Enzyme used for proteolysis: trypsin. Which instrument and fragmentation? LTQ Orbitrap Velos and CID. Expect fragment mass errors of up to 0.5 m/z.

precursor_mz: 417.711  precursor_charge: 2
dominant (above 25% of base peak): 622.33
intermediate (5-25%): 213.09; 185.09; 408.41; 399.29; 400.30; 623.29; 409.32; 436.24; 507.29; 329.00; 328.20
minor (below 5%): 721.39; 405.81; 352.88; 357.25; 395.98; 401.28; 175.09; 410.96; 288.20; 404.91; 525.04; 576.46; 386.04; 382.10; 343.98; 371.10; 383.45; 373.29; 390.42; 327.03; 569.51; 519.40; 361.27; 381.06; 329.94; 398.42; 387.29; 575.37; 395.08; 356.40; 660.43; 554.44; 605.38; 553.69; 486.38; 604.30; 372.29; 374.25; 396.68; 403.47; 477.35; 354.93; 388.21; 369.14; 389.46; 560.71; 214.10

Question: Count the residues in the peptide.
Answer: 7 amino acid residues.

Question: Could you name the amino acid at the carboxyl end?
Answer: Arginine, R.

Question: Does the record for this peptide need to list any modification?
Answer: Yes, the peptide is modified: propionamide on C6.

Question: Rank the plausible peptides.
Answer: IVDASC[Propionamide]R 0.99

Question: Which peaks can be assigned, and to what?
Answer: 175.09 = y1 | 436.24 = y3 | 507.29 = y4 | 622.33 = y5 | 721.39 = y6 | 213.09 = b2 | 328.20 = b3 | 399.29 = b4 | 185.09 = a2 | 623.29 = y5 isotope

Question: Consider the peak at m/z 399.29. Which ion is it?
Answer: m/z 399.29: b4, the first 4 residues (IVDA), charge 1+.

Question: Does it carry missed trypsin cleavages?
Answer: Missed cleavages: none.